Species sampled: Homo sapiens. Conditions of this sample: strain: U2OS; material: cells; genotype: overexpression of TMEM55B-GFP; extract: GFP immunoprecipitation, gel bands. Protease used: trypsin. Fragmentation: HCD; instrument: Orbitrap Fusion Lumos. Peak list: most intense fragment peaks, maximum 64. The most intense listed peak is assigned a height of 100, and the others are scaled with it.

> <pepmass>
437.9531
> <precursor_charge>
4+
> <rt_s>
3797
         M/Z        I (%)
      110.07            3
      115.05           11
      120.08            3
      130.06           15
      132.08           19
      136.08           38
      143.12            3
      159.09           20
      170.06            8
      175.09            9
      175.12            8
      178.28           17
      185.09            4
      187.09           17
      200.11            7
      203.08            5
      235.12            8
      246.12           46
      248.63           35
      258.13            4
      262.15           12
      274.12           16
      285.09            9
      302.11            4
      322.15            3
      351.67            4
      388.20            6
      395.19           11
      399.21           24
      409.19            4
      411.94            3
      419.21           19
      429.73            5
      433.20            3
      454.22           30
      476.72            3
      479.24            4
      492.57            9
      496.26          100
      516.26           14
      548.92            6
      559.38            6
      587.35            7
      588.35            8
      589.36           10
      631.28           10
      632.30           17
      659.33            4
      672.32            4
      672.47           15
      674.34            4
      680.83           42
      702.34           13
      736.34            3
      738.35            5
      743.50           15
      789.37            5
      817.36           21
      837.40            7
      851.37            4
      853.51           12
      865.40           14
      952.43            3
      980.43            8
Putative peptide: SWDPFRDWYPHSR - 99%
Precursor mass error: -1.3 ppm
Bond coverage: 9 of 12
Measured neutral mass: 1747.783 Da
Specificity: one end was not made by the enzyme
Identified fragments:
y4	496.26
a2	246.12
y10^2	680.83
imm(Y)	136.08
y4^2	248.63
y10^3	454.22
y3	399.21
imm(W)	159.09
int. FRD	419.21
y9^2	632.30
b2	274.12
int. DPFR	516.26
int. PFRDWY	865.40
int. PFRDW	702.34
y2	262.15
b6^2	395.19
y11^3	492.57
y1	175.12
int. PH	235.12
y3^2	200.11
b6	789.37
y11^2	738.35
y4-NH3	479.24
y5	659.33
y10-NH3^2	672.32
int. WD	302.11
imm(F)	120.08
imm(H)	110.07